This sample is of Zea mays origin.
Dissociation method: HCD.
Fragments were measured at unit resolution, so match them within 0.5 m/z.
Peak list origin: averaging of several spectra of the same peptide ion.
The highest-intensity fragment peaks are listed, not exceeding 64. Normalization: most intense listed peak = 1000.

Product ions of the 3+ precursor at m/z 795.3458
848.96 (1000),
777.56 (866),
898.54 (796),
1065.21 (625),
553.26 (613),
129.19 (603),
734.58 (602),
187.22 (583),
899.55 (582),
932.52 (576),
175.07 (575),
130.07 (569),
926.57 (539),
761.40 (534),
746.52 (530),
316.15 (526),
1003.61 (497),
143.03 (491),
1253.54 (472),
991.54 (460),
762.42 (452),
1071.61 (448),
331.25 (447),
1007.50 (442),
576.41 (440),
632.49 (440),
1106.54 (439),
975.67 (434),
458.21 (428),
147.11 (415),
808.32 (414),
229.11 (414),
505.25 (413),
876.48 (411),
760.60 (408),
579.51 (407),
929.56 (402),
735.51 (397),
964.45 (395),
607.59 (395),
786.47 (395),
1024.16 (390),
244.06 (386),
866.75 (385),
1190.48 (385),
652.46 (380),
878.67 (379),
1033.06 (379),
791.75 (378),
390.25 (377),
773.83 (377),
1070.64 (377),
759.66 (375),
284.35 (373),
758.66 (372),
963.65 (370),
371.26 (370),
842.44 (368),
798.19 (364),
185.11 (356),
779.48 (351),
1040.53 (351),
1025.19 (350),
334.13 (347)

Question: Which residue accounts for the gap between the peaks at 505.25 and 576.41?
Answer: gap=71.16; residue=alanine (A); residue mass=71.04

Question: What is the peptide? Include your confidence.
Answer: AAIDSMVNDTLM[+15.9949]DDDGKADNEK
Posterior probability: 0.99

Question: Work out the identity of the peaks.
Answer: 147.11 = y1+; 390.25 = y3+; 505.25 = y4+; 576.41 = y5+; 761.40 = y7+; 876.48 = y8+; 991.54 = y9+; 1106.54 = y10+; 1253.54 = y11+; 734.58 = y13++; 791.75 = y14++; 848.96 = y15++; 898.54 = y16++; 1007.50 = y18++; 1065.21 = y19++; 143.03 = b2+; 371.26 = b4+; 458.21 = b5+

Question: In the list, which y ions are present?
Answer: y1, y3, y4, y5, y7, y8, y9, y10, y11, y13, y14, y15, y16, y18 and y19.